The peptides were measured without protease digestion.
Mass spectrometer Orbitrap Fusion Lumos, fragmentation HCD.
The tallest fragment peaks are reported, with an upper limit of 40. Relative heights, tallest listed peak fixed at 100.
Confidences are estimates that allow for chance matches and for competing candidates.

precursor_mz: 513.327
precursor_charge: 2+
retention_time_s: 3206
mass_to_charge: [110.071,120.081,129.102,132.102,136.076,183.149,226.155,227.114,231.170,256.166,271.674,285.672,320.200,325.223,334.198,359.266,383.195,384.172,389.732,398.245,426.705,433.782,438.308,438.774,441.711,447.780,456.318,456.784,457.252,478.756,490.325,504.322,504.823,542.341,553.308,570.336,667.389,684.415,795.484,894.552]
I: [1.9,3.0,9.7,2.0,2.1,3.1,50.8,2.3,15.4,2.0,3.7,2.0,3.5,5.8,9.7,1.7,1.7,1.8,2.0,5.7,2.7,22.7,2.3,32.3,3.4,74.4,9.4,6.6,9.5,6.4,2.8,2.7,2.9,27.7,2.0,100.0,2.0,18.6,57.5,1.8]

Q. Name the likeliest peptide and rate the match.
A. SRVNIPKVL [very strong]

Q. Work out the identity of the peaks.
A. {"132.102": "y1", "231.170": "y2", "359.266": "y3", "456.318": "y4", "457.252": "b4", "570.336": "b5", "285.672": "b5++", "667.389": "b6", "334.198": "b6++", "795.484": "b7", "398.245": "b7++", "894.552": "b8", "447.780": "b8++", "438.308": "y4-H2O", "227.114": "b2-NH3", "553.308": "b5-NH3", "389.732": "b7-NH3++", "438.774": "b8-H2O++", "542.341": "a5", "504.322": "prec-H2O++", "226.155": "PK internal", "325.223": "PKV internal", "504.823": "prec-H2O++ M+1"}

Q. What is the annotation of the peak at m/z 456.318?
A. Peak m/z 456.318 -> y4: the last 4 residues (PKVL), charge 1+.

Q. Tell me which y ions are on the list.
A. y1, y2, y3 and y4.

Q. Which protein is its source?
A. Clathrin heavy chain 2 (CLTCL1, P53675), residues 1341 to 1349 (not unique: other genes encoding it, 1).

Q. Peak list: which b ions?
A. b4, b5, b6, b7 and b8.